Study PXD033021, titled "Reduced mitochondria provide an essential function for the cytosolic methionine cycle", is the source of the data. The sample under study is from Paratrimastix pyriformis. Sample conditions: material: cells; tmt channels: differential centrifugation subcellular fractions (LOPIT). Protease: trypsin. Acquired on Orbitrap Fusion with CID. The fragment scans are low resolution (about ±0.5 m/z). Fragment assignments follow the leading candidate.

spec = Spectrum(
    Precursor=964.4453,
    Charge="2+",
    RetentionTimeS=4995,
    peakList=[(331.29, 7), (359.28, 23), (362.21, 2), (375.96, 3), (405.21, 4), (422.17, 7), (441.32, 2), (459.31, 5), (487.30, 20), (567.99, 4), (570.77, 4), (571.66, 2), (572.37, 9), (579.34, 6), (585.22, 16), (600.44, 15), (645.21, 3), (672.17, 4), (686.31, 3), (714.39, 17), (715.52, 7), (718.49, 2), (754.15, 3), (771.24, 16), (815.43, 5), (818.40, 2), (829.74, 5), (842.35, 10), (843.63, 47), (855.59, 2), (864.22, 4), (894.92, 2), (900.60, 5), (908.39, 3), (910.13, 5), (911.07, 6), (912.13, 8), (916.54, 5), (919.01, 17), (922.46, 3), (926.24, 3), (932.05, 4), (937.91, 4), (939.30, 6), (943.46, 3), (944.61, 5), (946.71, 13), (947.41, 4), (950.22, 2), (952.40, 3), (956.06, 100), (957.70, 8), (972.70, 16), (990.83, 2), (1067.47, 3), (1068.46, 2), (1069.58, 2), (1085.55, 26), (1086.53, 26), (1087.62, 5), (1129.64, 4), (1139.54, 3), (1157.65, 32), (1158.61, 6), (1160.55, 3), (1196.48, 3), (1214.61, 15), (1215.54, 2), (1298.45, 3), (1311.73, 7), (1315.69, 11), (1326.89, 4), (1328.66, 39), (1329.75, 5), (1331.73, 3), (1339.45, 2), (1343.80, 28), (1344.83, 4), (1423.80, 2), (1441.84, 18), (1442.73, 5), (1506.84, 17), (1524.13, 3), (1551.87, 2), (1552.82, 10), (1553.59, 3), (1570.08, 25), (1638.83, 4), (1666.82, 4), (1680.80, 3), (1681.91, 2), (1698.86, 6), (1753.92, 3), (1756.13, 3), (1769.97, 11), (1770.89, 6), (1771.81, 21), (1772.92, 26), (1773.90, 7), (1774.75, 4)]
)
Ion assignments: 422.17 [y3] | 585.22 [y4] | 771.24 [y5] | 842.35 [y6] | 1085.55 [y8] | 1214.61 [y9] | 1328.66 [y10] | 1441.84 [y11] | 359.28 [b1] | 487.30 [b2] | 600.44 [b3] | 714.39 [b4] | 843.63 [b5] | 972.70 [b6] | 1086.53 [b7] | 1157.65 [b8] | 1343.80 [b9] | 1506.84 [b10] | 1666.82 [b11] | 1753.92 [b12] | 405.21 [y3-NH3] | 1067.47 [y8-H2O] | 1196.48 [y9-H2O] | 1423.80 [y11-H2O] | 1551.87 [y12-H2O] | 1552.82 [y12-NH3] | 1069.58 [b7-NH3] | 1139.54 [b8-H2O] | 331.29 [a1] | 459.31 [a2] | 572.37 [a3] | 944.61 [a6] | 1129.64 [a8] | 1315.69 [a9] | 1638.83 [a11] | 715.52 [b4 isotope] | 1087.62 [b7 isotope] | 1158.61 [b8 isotope] | 1215.54 [y9 isotope] | 1329.75 [y10 isotope] | 1344.83 [b9 isotope] | 1442.73 [y11 isotope]
Shortlist:
* (+229.16)-EQLNEENAWYC(+57.02)SR | very high, 99%
Modified residues: a TMT 6/10/11-plex tag on the N-terminus and carbamidomethylation on C11; Molecular formula: C79[13C]4H123N22[15N]O28S; Protein's organism: Paratrimastix pyriformis; Precursor neutral mass: 1926.876 Da